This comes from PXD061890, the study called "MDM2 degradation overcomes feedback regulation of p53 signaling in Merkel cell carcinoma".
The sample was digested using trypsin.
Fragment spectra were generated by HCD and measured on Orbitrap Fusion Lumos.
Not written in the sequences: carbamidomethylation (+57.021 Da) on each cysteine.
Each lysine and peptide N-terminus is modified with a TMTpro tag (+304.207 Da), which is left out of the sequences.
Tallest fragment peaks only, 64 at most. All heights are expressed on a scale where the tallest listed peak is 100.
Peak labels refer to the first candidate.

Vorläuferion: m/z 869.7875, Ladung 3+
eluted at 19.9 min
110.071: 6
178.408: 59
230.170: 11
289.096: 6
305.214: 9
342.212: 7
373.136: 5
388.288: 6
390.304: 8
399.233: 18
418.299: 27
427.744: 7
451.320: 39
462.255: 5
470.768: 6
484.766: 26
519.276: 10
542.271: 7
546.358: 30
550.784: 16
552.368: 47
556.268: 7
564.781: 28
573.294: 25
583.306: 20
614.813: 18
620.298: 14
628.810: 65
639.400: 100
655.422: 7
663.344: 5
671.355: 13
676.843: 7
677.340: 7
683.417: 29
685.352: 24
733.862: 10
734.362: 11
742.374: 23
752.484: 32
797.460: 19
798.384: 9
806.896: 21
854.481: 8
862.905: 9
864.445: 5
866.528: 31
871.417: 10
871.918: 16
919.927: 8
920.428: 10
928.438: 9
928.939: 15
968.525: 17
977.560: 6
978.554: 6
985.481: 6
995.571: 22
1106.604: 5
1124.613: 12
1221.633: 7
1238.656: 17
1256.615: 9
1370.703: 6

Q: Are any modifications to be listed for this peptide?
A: No modifications to list.

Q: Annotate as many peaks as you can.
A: 110.071: imm. H; 289.096: internal-CQ; 305.214: intact tag; 342.212: b3^2+; 373.136: internal-NEE; 390.304: a1; 399.233: b4^2+; 418.299: b1; 427.744: b5^2+; 451.320: y1; 484.766: b6^2+; 546.358: b2; 552.368: y2; 556.268: b7-17^2+; 564.781: b7^2+; 620.298: b8-17^2+; 628.810: b8^2+; 639.400: y3; 655.422: a3; 676.843: b9-17^2+; 677.340: b9-17^2+ isotope; 683.417: b3; 685.352: b9^2+; 733.862: b10-17^2+; 734.362: b10-17^2+ isotope; 742.374: b10^2+; 752.484: y4; 797.460: b4; 798.384: b11-17^2+; 806.896: b11^2+; 854.481: b5; 862.905: b12-17^2+; 866.528: y5; 871.417: b12^2+; 871.918: b12^2+ isotope; 919.927: b13-17^2+; 920.428: b13-17^2+ isotope; 928.438: b13^2+; 928.939: b13^2+ isotope; 968.525: b6; 977.560: y6-18; 995.571: y6; 1106.604: y7-18; 1124.613: y7; 1221.633: y8-17; 1238.656: y8; 1256.615: b8

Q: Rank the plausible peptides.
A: {"IQHNGNCQLNEENLSTK": "high, 99%"}